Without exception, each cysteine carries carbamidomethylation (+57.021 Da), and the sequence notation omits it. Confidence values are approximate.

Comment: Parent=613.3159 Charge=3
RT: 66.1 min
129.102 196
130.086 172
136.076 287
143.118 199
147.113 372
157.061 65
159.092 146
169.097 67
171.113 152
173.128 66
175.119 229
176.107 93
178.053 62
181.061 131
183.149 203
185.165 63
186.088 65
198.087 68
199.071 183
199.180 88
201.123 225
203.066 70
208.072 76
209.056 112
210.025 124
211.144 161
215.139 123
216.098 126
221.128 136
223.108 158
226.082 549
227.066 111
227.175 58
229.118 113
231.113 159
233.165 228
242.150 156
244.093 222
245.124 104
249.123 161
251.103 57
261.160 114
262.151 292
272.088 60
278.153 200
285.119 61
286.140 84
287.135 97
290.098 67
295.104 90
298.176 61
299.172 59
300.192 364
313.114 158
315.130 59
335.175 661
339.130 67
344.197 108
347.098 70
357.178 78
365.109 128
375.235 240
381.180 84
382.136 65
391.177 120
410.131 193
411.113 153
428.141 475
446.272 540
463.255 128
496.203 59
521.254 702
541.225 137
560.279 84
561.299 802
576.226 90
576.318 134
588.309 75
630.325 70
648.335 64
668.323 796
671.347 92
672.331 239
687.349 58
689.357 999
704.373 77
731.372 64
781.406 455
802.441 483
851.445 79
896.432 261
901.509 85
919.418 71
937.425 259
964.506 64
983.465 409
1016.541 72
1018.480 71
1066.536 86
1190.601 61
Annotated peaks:
175.119 y1 +R
262.151 y2 +S
375.235 y3 +I
446.272 y4 +A
561.299 y5 +D
689.357 y6 +Q
802.441 y7 +L
901.509 y8 +V
1016.541 y9 +D
1190.601 y11 +SS
249.123 b2 +FT
463.255 b4 +IT
648.335 b6 +GQ
937.425 b9 +SSD
245.124 y2-17
671.347 y6-18
672.331 y6-17
231.113 b2-18
344.197 b3-18
630.325 b6-18
919.418 b9-18
1018.480 b10-18
221.128 a2
272.088 internal SSD-18
287.135 internal TGQ
290.098 internal SSD
315.130 internal QDA
357.178 internal LQD
Sequence: FTITGQSSDVLQDAISR
Confidence: 0.99
Next best: none
Elemental formula: C78H128N22O29
Calculated monoisotopic mass: 1836.9218 Da
Bond coverage: 12 of 16
Source protein: Beta-hexosaminidase (PLOB_00038396, A0ABN8PAA2)
Position in protein: 76-92

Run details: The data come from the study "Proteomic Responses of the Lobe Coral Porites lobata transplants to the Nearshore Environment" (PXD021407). The material is from Porites lobata. Coral host S9 fraction in 6 M urea, centrifuged to remove zooxanthellae; reduced, alkylated, trypsin-digested; nanoLC C18 (5-35% acetonitrile, 90 min) on Q Exactive, top-20 DDA, triplicate injections, QC every 5th injection. Experimental condition: material: coral fragment; extract: host S9 post-mitochondrial protein fraction, tryptic digest. Digestion enzyme: trypsin. Setup: Q Exactive, HCD.